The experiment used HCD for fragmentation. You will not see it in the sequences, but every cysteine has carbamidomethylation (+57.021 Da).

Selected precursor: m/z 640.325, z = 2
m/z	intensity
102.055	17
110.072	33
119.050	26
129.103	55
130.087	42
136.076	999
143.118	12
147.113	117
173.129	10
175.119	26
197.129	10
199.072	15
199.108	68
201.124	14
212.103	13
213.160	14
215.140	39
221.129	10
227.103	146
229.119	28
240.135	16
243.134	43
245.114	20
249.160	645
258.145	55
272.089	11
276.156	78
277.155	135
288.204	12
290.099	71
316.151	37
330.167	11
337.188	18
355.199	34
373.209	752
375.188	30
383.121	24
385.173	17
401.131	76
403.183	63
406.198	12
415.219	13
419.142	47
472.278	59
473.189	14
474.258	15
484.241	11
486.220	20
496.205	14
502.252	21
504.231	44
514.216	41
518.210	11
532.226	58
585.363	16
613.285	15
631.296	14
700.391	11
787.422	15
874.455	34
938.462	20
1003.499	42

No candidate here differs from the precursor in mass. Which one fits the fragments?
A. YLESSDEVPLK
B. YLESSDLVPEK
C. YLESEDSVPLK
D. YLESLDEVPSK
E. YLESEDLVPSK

Answer B: YLESSDLVPEK. Matched b and y fragment ions: 9 for A, 12 for B, 7 for C, 7 for D and 7 for E.

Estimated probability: 0.99
Peak annotations: imm. E = 102.06; y1-18 = 129.10; y1-17 = 130.09; imm. Y = 136.08; y1 = 147.11; internal VP = 197.13; internal PE-28 = 199.11; internal DL-28 = 201.12; internal LV = 213.16; internal LE-28 = 215.14; internal PE = 227.10; internal DL = 229.12; internal LE = 243.13; a2 = 249.16; y2-18 = 258.15; internal SSD-18 = 272.09; y2 = 276.16; b2 = 277.16; internal SSD = 290.10; internal SDL = 316.15; internal LES = 330.17; y3-18 = 355.20; y3 = 373.21; internal SSDL = 403.18; b3 = 406.20; internal SDLV = 415.22; internal ESSD = 419.14; y4 = 472.28; y9(2+) = 502.25; y5 = 585.36; y6 = 700.39; y7 = 787.42; y8 = 874.46; y9 = 1003.50